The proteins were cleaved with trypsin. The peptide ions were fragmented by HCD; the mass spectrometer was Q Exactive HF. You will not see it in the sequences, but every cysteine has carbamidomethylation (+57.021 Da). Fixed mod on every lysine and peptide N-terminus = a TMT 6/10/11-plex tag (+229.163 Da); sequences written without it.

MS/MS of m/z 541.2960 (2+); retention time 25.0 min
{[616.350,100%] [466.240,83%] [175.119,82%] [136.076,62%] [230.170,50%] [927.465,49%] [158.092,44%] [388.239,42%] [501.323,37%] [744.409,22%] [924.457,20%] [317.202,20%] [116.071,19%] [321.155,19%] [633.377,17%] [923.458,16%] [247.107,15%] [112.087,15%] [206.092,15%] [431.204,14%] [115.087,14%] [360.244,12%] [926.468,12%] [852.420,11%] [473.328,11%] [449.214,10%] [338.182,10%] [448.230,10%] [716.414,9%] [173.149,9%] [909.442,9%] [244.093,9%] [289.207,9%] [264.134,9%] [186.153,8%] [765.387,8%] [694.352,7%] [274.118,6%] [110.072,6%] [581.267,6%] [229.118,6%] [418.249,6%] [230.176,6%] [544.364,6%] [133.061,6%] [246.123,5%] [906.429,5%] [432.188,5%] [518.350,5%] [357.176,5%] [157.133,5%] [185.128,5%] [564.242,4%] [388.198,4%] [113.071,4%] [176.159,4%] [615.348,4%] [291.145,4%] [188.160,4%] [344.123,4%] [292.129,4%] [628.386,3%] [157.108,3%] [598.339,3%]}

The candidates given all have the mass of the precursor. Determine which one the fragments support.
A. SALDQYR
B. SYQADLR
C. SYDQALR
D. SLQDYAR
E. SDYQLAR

Candidate A.

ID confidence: 99%
Matched peaks: 175.119 is y1; 338.182 is y2; 466.240 is y3; 581.267 is y4; 694.352 is y5; 765.387 is y6; 317.202 is b1; 388.239 is b2; 501.323 is b3; 616.350 is b4; 744.409 is b5; 157.108 is y1-H2O; 158.092 is y1-NH3; 321.155 is y2-NH3; 448.230 is y3-H2O; 449.214 is y3-NH3; 564.242 is y4-NH3; 598.339 is b4-H2O; 289.207 is a1; 360.244 is a2; 473.328 is a3; 716.414 is a5; 157.133 is internal AL-CO; 185.128 is internal AL; 229.118 is internal LD; 244.093 is internal DQ; 264.134 is internal QY-CO; 292.129 is internal QY; 357.176 is internal LDQ; 112.087 is imm R-NH3; 136.076 is imm Y; 230.170 is tag ion